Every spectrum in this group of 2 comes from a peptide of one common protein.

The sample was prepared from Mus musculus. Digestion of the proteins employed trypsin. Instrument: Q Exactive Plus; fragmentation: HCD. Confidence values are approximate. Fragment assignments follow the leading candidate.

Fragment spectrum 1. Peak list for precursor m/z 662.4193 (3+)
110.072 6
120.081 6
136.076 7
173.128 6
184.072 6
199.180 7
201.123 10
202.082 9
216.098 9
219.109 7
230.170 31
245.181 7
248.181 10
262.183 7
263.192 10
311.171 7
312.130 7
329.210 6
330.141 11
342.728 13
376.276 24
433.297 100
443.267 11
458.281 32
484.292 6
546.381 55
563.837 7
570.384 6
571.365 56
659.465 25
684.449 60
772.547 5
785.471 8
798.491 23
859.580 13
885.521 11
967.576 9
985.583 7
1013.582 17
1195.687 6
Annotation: 173.128 -> IS-CO internal | 184.072 -> NS-H2O internal | 201.123 -> IS internal | 202.082 -> NS internal | 216.098 -> SQ internal | 230.170 -> intact tag | 312.130 -> NSQ-H2O internal | 330.141 -> NSQ internal | 342.728 -> b3^2 | 376.276 -> y1 | 433.297 -> y2 | 443.267 -> b5^2 | 458.281 -> b1 | 546.381 -> y3 | 563.837 -> b7^2 | 571.365 -> b2 | 659.465 -> y4 | 684.449 -> b3 | 772.547 -> y5 | 798.491 -> b4 | 859.580 -> y6 | 885.521 -> b5 | 985.583 -> a6 | 1013.582 -> b6 | 1195.687 -> b8-H2O
Peptide candidates:
  [TMT6plex]-K[Succinyl]LINSQISLLIGK[TMT6plex] (prob. 90%)

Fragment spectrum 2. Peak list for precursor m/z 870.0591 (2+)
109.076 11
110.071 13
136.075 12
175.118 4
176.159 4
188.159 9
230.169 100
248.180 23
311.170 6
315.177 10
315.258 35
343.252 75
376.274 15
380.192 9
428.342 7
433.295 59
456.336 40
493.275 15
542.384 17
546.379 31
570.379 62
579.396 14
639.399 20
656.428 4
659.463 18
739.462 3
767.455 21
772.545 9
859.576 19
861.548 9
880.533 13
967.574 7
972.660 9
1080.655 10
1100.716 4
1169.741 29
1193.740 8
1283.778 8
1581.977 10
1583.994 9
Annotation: 230.169 -> intact tag | 311.170 -> S[Dehydrated]QI internal | 315.258 -> a1 | 343.252 -> b1 | 376.274 -> y1 | 428.342 -> a2 | 433.295 -> y2 | 456.336 -> b2 | 542.384 -> a3 | 546.379 -> y3 | 570.379 -> b3 | 639.399 -> b4 | 659.463 -> y4 | 739.462 -> a5 | 767.455 -> b5 | 772.545 -> y5 | 859.576 -> y6 | 861.548 -> prec-NH3^2 | 880.533 -> b6 | 967.574 -> b7 | 972.660 -> y7 | 1080.655 -> b8 | 1100.716 -> y8 | 1169.741 -> y9 | 1193.740 -> b9 | 1283.778 -> y10
Peptide candidates:
  [TMT6plex]-LINS[Dehydrated]QISLLIGK[TMT6plex] (prob. 90%)

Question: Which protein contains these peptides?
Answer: Phosphatidylinositol 4,5-bisphosphate 3-kinase catalytic subunit delta isoform (Pik3cd, O35904).

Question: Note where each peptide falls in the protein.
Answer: KLINSQISLLIGK (111-123), LINSQISLLIGK (112-123).

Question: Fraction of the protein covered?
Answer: 1% coverage, from 13 of 1043 residues.